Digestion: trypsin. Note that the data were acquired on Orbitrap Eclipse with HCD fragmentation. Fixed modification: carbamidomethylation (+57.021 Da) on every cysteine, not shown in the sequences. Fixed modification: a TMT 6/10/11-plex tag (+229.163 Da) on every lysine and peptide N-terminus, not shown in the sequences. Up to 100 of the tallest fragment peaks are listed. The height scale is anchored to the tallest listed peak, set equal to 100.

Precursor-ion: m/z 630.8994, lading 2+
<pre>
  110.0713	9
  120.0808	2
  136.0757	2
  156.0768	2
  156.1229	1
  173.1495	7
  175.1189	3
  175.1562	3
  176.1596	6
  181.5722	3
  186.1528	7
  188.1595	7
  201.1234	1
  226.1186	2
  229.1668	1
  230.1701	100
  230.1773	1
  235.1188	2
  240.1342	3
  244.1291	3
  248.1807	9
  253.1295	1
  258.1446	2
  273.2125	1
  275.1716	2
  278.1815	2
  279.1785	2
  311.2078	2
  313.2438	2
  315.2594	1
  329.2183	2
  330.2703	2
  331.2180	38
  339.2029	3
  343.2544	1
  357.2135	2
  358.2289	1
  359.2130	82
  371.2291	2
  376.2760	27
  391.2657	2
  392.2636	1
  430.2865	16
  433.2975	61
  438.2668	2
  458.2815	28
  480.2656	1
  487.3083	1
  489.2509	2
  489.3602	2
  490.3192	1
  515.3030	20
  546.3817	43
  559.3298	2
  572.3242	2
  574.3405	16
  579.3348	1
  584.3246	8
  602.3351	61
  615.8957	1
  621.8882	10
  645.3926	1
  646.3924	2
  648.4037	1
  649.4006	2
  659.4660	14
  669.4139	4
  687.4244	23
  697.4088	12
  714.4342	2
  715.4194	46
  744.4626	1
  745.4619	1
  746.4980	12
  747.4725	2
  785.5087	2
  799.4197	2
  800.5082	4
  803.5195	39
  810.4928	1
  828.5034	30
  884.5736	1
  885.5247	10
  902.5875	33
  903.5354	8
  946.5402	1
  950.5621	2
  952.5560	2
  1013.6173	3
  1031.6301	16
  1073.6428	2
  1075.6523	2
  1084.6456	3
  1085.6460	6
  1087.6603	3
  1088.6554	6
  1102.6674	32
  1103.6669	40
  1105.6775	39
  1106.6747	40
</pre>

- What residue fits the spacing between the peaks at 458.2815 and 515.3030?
  The observed gap, 57.0215, agrees with the residue mass of glycine (G), 57.0215.

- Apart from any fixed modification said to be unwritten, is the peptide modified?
  No modification to report.

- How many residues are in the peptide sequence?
  8 amino acid residues.

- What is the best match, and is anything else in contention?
  EVGSIIGK
Posterior probability: 99%

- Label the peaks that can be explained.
  - internal SI, 201.12
- internal VGS-H2O, 226.12
- tag ion, 230.17
- internal GSI-H2O, 240.13
- internal VGS, 244.13
- internal GSI, 258.14
- a1, 331.22
- internal VGSI, 357.21
- b1, 359.21
- internal GSII, 371.23
- y1, 376.28
- a2, 430.29
- y2, 433.30
- b2, 458.28
- a3, 487.31
- b3, 515.30
- y3, 546.38
- a4, 574.34
- b4-H2O, 584.32
- b4, 602.34
- y4, 659.47
- a5, 687.42
- b5-H2O, 697.41
- b5, 715.42
- y5, 746.50
- y6-H2O, 785.51
- a6, 800.51
- y6, 803.52
- b6-H2O, 810.49
- b6, 828.50
- y7-H2O, 884.57
- b7, 885.52
- y7, 902.59

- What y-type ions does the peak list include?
  y1, y2, y3, y4, y5, y6 and y7.